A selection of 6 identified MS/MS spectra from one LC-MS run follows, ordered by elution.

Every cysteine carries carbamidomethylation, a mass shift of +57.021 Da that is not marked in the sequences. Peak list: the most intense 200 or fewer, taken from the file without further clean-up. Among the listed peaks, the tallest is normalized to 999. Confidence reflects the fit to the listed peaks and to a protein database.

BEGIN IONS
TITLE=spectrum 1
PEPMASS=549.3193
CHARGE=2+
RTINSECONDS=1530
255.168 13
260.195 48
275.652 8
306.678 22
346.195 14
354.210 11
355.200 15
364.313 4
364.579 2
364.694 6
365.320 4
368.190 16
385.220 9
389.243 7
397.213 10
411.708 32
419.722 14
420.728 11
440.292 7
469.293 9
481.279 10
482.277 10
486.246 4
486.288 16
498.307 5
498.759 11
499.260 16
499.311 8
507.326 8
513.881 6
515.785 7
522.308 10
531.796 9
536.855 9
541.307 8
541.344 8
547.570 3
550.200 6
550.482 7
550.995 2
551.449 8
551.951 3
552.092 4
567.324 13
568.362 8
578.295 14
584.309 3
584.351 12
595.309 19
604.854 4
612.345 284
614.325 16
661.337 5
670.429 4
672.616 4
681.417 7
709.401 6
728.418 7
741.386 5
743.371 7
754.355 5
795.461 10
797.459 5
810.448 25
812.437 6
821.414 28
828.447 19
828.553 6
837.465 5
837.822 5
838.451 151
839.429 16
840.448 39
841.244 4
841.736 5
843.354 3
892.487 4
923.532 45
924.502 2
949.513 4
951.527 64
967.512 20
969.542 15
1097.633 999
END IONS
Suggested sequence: LRDINPELK - 99%
Peaks accounted for: {"260.195": "y2+", "389.243": "y3+", "486.288": "y4+", "828.447": "y7+", "385.220": "b3+", "498.307": "b4+", "612.345": "b5+", "306.678": "b5++", "709.401": "b6+", "355.200": "b6++", "838.451": "b7+", "419.722": "b7++", "951.527": "b8+", "810.448": "y7-H2O+", "967.512": "y8-NH3+", "368.190": "b3-NH3+", "481.279": "b4-NH3+", "595.309": "b5-NH3+", "346.195": "b6-H2O++", "821.414": "b7-NH3+", "584.351": "a5+", "923.532": "a8+", "1097.633": "precursor+", "499.260": "int(RDIN)"}

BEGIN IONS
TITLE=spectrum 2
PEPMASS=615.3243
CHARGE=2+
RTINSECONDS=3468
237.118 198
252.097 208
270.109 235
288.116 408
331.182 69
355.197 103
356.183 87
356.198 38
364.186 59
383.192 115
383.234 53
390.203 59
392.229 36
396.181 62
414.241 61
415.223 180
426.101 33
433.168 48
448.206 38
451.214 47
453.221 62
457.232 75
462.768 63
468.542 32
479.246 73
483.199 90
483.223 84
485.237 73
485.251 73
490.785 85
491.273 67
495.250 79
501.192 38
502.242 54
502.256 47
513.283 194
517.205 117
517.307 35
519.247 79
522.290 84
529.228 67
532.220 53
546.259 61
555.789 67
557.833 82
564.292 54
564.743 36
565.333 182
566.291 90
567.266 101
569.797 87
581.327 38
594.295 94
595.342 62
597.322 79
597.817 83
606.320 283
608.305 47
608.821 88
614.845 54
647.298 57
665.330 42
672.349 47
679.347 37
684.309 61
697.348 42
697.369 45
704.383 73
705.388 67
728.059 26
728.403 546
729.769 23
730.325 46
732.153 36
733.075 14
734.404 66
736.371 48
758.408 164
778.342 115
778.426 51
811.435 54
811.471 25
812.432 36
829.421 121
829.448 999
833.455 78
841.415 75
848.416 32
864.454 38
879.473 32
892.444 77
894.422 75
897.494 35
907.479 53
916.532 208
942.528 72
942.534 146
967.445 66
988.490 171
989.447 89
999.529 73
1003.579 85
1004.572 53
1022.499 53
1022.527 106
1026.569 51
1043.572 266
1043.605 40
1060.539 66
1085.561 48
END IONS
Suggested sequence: GETLTYFATVK - 99%
Peaks accounted for: {"565.333": "y5+", "728.403": "y6+", "829.448": "y7+", "415.223": "y7++", "942.528": "y8+", "1043.572": "y9+", "522.290": "y9++", "288.116": "b3+", "502.256": "b5+", "356.183": "y6-NH3++", "811.435": "y7-H2O+", "462.768": "y8-H2O++", "1026.569": "y9-NH3+", "513.283": "y9-H2O++", "270.109": "b3-H2O+", "383.192": "b4-H2O+", "647.298": "b6-H2O+", "606.320": "precursor-H2O++", "479.246": "int(TLTY)", "483.223": "int(TYFA)", "812.432": "y7-H2O+ iso1"}

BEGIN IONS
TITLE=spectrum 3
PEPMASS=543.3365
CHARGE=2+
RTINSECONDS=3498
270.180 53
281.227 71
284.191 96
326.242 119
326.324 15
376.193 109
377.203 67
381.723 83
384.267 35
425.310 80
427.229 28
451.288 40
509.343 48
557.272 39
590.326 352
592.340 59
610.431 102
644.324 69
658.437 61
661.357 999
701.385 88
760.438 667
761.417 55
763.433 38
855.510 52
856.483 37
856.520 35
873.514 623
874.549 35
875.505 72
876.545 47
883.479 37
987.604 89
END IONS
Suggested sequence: VLLVAITSNR - 99%
Peaks accounted for: {"376.193": "y3+", "590.326": "y5+", "661.357": "y6+", "760.438": "y7+", "873.514": "y8+", "326.242": "b3+", "425.310": "b4+", "644.324": "y6-NH3+", "855.510": "y8-H2O+", "856.483": "y8-NH3+", "856.520": "y8-H2O+ iso1"}

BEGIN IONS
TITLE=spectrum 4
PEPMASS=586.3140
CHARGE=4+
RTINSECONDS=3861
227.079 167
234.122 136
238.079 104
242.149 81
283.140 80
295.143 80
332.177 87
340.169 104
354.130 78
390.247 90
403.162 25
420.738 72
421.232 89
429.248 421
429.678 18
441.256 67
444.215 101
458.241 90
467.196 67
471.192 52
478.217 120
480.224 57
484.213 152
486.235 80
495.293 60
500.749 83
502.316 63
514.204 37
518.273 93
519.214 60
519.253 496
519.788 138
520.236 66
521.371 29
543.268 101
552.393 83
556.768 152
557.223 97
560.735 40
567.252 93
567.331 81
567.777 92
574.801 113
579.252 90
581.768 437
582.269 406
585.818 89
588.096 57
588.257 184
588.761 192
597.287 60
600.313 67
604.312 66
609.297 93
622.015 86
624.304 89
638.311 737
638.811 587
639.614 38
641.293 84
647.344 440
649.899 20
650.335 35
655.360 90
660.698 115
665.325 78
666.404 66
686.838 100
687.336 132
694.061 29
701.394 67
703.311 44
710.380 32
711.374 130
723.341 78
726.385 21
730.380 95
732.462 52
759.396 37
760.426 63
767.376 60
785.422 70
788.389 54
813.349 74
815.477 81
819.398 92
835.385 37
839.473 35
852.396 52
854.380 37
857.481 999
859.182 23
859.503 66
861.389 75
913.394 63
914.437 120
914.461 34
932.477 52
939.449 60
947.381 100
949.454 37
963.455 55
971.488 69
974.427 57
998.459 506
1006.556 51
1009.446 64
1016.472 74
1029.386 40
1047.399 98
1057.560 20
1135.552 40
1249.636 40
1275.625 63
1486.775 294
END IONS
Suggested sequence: HLDDRNTFYLPIPLKSNNGK - 90%
Peaks accounted for: {"519.253": "y5+", "647.344": "y6+", "760.426": "y7+", "857.481": "y8+", "429.248": "y8++", "852.396": "b7+", "581.768": "b9++", "1275.625": "b10+", "638.311": "b10++", "686.838": "b11++", "839.473": "y8-H2O+", "420.738": "y8-NH3++", "835.385": "b7-NH3+", "582.269": "b9++ iso1", "638.811": "b10++ iso1", "687.336": "b11++ iso1"}

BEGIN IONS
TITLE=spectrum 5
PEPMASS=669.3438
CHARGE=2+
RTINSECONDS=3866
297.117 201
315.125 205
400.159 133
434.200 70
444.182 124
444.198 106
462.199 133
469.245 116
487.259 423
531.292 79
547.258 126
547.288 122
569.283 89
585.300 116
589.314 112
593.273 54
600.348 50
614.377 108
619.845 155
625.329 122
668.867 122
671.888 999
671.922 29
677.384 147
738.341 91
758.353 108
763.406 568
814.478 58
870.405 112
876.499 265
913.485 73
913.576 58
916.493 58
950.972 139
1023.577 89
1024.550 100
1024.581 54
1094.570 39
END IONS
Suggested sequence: ENAFLYLGASPR - 90%
Peaks accounted for: {"487.259": "y5+", "600.348": "y6+", "763.406": "y7+", "876.499": "y8+", "1023.577": "y9+", "315.125": "b3+", "462.199": "b4+", "738.341": "b6+", "469.245": "y5-H2O+", "297.117": "b3-H2O+", "444.182": "b4-H2O+", "434.200": "a4+", "1024.581": "y9+ iso1"}

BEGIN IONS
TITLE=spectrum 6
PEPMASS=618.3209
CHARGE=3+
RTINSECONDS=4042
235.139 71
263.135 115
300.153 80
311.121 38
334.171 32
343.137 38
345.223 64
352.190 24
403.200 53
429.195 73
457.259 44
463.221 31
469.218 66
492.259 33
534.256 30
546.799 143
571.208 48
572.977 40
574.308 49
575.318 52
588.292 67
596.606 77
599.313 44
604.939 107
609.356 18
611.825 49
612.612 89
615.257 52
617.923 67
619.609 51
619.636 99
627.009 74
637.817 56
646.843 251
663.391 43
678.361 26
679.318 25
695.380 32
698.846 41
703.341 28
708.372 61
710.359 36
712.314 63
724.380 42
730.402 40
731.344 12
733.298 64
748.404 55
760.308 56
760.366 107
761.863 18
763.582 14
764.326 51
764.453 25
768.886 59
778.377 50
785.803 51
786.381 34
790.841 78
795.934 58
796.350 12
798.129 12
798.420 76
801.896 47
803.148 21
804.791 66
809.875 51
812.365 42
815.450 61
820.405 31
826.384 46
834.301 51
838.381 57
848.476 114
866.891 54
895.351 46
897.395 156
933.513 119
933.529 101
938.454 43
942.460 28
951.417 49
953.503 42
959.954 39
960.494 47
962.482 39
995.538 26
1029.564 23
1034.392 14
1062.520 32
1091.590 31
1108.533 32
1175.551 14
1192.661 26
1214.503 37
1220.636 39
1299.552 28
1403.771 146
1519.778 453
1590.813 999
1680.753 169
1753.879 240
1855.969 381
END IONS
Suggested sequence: VYADIAEDKGLFDLQR - 95%
Peaks accounted for: {"678.361": "y5+", "848.476": "y7+", "1091.590": "y9+", "1220.636": "y10+", "1519.778": "y13+", "1590.813": "y14+", "1753.879": "y15+", "263.135": "b2+", "334.171": "b3+", "1062.520": "b10+", "588.292": "b11++", "637.817": "y11-NH3++", "300.153": "int(ADI)", "463.221": "int(YADI)"}

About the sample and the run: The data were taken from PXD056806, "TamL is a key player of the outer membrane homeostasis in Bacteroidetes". Sample source (organism): Flavobacterium johnsoniae. Sample conditions: medium: CYE medium. Enzyme: trypsin. MS instrument: timsTOF Pro.